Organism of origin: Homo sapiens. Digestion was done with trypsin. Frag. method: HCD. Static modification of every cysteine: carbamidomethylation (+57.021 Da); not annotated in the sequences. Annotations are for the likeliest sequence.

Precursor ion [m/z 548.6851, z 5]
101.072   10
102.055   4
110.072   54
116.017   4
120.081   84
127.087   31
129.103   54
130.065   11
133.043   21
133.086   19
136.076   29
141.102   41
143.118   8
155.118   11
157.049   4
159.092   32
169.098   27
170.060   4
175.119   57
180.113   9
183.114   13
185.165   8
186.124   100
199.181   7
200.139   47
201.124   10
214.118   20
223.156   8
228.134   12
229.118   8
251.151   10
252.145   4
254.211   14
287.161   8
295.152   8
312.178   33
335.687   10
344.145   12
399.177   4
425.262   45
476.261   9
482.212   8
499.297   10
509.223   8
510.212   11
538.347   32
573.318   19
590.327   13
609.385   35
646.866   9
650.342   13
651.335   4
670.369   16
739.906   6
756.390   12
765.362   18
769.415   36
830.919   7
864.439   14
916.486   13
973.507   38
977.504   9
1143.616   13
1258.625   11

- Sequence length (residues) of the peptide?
  Length: 23 residues.

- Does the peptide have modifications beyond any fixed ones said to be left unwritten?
  No modification to report.

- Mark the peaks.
  immonium Q	101.072
immonium H	110.072
immonium F	120.081
immonium C(cam)	133.043
immonium W	159.092
y_1	175.119
internal-IS-H2O	183.114
a_2	186.124
internal-NI-CO	200.139
internal-IS	201.124
b_2	214.118
internal-HI-CO	223.156
internal-NI	228.134
internal-HI	251.151
y_2-NH3	295.152
y_2	312.178
internal-NFH	399.177
y_3	425.262
y_4	538.347
y_5	609.385
y_6	769.415
y_7	916.486
y_8	973.507
y_10	1143.616
y_11	1258.625

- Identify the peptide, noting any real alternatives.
  NVNIQNFHISWKDGLGFCALIHR
Match confidence: 99%

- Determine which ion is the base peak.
  The signal at m/z 186.124 corresponds to a_2, namely the first 2 residues (NV), charge 1+, minus CO.

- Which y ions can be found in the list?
  y1, y2, y3, y4, y5, y6, y7, y8, y10 and y11.

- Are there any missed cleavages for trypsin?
  Missed after K12; count 1.